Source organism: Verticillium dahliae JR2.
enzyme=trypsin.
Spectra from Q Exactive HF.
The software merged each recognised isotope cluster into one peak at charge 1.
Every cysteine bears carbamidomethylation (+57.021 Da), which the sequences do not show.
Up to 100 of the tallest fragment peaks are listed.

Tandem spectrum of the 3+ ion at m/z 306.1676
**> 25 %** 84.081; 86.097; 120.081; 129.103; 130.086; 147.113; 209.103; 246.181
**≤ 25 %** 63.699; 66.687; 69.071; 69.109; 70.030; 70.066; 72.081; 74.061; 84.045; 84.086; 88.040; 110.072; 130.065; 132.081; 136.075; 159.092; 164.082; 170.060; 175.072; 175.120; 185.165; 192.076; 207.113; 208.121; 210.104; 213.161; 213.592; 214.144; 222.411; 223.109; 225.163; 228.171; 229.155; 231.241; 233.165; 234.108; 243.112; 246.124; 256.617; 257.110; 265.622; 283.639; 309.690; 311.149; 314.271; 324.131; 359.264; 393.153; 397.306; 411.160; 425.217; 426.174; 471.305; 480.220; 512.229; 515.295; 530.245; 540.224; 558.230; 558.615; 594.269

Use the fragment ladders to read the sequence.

Since the precursor at m/z 306.1676 has charge 3+, its neutral mass is 915.481 Da.

y ions read from the C-terminal end; the starting point is water plus a proton (19.018):
y1 147.113: +128.095 = K
y2 246.181: +99.068 = V
y3 359.264: +113.083 = L/I
The last y ion falls 557.22 short of MH+, which corresponds to a stretch of undetermined residues

b series from the N-terminal end, starting value H+ (1.007):
b2 209.103: +208.096 = possibly A + H (order not shown)
b3 324.131: +115.028 = a mass that would fit D
b4 411.160: +87.029 = S
b5 558.230: +147.070 = F
Remainder from the last b ion to MH+ minus water: 340.25 = a stretch of undetermined residues

Together the steps give [208.096][115.028]SFLVK, with each open stretch written as its mass. Read L as L or I.

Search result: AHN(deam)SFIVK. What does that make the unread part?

The gap of 208.096 is AH, calculated 208.096.
The gap of 115.028 is N(deam), calculated 115.027.
The peptide's calculated mass is 915.481 Da.

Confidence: confident
Peak labels:
72.08	imm V
74.06	y1^2+
84.08	imm K-NH3
86.10	imm L/I
110.07	imm H
120.08	imm F
129.10	y1-H2O
130.09	y1-NH3
147.11	y1
185.17	internal IV-CO
209.10	b2
210.10	b2 iso1
213.16	internal IV
228.17	y2-H2O
229.16	y2-NH3
246.18	y2
324.13	b3
359.26	y3
393.15	b4-H2O
411.16	b4
540.22	b5-H2O
558.23	b5